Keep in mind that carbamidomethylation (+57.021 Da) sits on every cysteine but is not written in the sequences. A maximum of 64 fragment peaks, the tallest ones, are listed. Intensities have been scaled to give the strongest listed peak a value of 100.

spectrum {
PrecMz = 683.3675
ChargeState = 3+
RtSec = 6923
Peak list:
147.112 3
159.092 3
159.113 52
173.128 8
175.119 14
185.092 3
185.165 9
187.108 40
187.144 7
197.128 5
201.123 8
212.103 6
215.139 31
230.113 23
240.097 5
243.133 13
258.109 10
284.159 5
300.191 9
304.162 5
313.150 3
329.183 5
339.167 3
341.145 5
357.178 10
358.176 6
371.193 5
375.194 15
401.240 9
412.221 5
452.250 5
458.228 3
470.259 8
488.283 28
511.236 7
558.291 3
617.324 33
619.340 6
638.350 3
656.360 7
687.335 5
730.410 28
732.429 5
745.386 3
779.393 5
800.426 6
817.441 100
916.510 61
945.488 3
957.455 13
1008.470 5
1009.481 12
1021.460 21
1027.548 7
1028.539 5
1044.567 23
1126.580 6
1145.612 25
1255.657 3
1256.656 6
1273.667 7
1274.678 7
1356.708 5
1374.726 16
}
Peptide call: SVITSSVTQTQVSLELAER [99%]
Monoisotopic mass: 2047.0797 Da
Mass error: +0.5 ppm
Bond coverage: 15 of 18
From protein: Chemotaxis protein (B9G79_03905, A0A1Z3N5K8)
Neutral mass: 2047.081 Da
Peak annotations: a2 (159.11); int(VT-CO) (173.13); y1 (175.12); b2 (187.11); int(IT-CO) (187.14); int(IT-H2O) (197.13); int(VT) (201.12); int(TQ-H2O) (212.10); int(IT) (215.14); int(TQ) (230.11); int(LE) (243.13); b3 (300.19); y2 (304.16); int(VTQ) (329.18); y3-NH3 (358.18); y3 (375.19); b4 (401.24); b5-H2O (470.26); y4 (488.28); y5 (617.32); b7-H2O (656.36); y6 (730.41); y7 (817.44); y8 (916.51); y9-NH3 (1027.55); y9 (1044.57); y10 (1145.61); y11-H2O (1255.66); y11-NH3 (1256.66); y11 (1273.67); y11 isotope (1274.68); y12-H2O (1356.71); y12 (1374.73)

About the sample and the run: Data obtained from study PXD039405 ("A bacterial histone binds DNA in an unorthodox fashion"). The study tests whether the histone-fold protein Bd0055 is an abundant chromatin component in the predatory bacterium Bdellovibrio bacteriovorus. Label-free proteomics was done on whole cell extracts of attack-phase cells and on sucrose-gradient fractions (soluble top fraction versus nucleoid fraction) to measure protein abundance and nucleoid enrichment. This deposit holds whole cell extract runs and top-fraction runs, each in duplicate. Experimental condition: organism: Bdellovibrio bacteriovorus; material: cells; extract: whole cell extract; method: Q Exactive, HCD, 120 min gradient. Digestion: trypsin. Fragmentation technique: HCD.